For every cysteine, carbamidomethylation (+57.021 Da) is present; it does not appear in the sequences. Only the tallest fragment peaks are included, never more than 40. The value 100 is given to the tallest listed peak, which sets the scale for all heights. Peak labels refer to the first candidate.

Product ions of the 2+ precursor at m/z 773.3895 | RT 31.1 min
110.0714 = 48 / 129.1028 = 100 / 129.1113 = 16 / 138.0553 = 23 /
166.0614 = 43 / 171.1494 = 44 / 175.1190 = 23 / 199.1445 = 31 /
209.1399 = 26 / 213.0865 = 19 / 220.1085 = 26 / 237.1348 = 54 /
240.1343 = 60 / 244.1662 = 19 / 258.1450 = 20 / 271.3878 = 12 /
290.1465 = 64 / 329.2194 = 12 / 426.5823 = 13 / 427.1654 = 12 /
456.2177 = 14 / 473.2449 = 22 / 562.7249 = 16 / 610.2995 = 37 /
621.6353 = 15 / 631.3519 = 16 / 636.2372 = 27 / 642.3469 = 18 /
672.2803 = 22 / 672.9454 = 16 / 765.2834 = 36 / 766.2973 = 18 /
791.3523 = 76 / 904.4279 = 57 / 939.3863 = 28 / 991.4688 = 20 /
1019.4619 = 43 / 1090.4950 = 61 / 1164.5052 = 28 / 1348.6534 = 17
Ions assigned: y8 at 791.35; y11 at 1090.50; y9 at 904.43; a2 at 171.15; y10 at 1019.46; b2 at 199.14; y1 at 175.12; y5 at 473.24; b6 at 642.35; y5-NH3 at 456.22
Sequences that fit:
1) VVEKADIGCTPGSGR (confidence 0.99)
PTMs: only the fixed ones
Share of listed intensity explained: 31%
Cleavages seen: 7 of 14
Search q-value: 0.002
Protein's organism: Bos taurus
Precursor neutral mass: 1544.764 Da
Peptide ends: one end was not made by the enzyme

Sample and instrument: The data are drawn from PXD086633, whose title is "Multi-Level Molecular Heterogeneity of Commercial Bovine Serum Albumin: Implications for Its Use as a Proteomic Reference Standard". Sample species: Bos taurus. Sample conditions: material: commercial serum albumin preparation; commercial source: VWR; extract: reduced, carbamidomethylated, trypsin digest. Protease for the digest: trypsin. Spectra from Q Exactive, fragmentation method HCD.